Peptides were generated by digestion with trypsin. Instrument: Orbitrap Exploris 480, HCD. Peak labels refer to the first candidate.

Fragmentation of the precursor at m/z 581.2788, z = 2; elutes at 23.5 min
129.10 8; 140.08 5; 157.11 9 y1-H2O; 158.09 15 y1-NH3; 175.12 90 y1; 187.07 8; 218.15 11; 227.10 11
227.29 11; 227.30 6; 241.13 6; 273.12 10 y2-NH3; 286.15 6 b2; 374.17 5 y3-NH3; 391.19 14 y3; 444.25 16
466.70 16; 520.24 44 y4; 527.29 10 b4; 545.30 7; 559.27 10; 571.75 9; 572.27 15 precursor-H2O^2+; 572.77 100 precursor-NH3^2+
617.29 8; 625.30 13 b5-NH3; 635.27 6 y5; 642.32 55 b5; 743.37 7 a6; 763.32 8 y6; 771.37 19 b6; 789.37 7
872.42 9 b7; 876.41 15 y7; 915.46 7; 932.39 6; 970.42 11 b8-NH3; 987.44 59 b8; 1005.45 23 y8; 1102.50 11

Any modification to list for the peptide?
No modification to report.

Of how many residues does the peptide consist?
Residues: 9.

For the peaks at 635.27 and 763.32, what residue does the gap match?
Peak-to-peak difference 128.05; matches glutamine (Q), residue mass 128.06.

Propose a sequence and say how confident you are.
REIQDETDR (confident)

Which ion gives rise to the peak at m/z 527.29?
The signal at m/z 527.29 corresponds to b4, namely the first 4 residues (REIQ), charge 1+.

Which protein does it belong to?
Phragmoplastin DRP1E (DRP1E, Q9FNX5), residues 111 to 119 (not unique: other genes encoding it, 2).

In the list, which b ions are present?
b2, b4, b5, b6, b7 and b8.